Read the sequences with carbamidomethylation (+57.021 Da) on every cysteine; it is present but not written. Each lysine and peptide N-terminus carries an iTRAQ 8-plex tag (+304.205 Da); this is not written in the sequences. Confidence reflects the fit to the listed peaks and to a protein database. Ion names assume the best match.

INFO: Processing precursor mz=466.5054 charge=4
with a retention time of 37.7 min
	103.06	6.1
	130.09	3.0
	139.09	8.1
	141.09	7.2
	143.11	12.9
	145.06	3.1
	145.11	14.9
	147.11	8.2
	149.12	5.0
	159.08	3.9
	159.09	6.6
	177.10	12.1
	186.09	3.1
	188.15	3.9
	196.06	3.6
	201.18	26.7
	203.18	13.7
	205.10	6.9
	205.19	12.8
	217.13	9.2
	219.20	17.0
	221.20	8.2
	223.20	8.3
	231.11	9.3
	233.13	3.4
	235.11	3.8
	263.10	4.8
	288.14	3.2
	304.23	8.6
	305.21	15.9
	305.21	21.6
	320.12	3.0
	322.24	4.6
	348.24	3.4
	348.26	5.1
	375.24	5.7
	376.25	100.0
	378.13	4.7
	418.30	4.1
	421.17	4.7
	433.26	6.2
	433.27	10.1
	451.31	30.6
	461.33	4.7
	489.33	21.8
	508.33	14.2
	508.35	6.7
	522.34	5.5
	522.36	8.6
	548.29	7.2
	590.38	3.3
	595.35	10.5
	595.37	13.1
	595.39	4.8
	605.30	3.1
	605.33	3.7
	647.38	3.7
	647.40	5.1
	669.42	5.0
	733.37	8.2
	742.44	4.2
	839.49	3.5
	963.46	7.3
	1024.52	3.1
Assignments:
451.31  y1 +K
508.33  y2 +G
595.37  y3 +S
742.44  y4 +F
839.49  y5 +P
376.25  b1 +A
489.33  b2 +I
590.38  b3 +T
647.40  b4 +G
1024.52  b7 +FDD
348.26  a1
461.33  a2
320.12  internal-GFD
378.13  internal-FDD
421.17  internal-TGFD
305.21  tag ion
Sequence: AITGFDDPFSGK
Chance of being right: 99%
PTMs: only the fixed ones
Calculated monoisotopic mass: 1862.0035 Da
Backbone bonds with an ion: 9 of 11
Species: Felis catus
Neutral mass: 1861.992 Da

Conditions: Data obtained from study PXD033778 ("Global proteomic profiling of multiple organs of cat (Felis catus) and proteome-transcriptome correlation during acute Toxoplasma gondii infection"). Sample source (organism): Felis catus. Sample conditions: time: 7 days post-infection. The sample was digested using trypsin. Instrument | TripleTOF 5600.